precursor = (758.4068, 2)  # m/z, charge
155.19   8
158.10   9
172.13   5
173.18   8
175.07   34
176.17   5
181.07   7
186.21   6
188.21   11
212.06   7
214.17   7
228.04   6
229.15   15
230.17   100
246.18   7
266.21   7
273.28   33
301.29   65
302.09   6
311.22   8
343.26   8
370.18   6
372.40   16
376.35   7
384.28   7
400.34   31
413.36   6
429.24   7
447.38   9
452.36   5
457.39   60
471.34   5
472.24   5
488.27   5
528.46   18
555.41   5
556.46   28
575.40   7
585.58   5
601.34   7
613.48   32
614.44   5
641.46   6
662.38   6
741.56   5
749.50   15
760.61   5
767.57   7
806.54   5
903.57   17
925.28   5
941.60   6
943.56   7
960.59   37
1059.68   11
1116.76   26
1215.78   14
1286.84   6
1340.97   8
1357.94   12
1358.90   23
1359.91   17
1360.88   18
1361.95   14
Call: (tmt)-AVGVGPGSSAGSNAR (99%)
Mods: a TMT 6/10/11-plex tag on the N-terminus
Precursor error: -0.9 ppm
Source protein: Tight junction protein ZO-3 (TJP3, O95049)
Residues: 557-571
Stretches of unproven order: A10-G11, S12-N13
Fragment matches: 175.07 (y1) | 246.18 (y2) | 273.28 (a1) | 301.29 (b1) | 343.26 (y3-NH3) | 372.40 (a2) | 400.34 (b2) | 447.38 (y4) | 452.36 (y10²⁺) | 457.39 (b3) | 528.46 (a4) | 556.46 (b4) | 575.40 (y6) | 585.58 (a5) | 613.48 (b5) | 614.44 (b5+i) | 662.38 (y7) | 767.57 (b7) | 806.54 (y9) | 903.57 (y10) | 941.60 (b9) | 943.56 (y11-NH3) | 960.59 (y11) | 1059.68 (y12) | 1116.76 (y13) | 1215.78 (y14)

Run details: The origin of the sample is Homo sapiens. Digestion of the proteins employed trypsin. Tandem mass spectra were obtained on Orbitrap Fusion by means of HCD fragmentation. Low-resolution MS/MS; allow 0.5 m/z on fragment masses.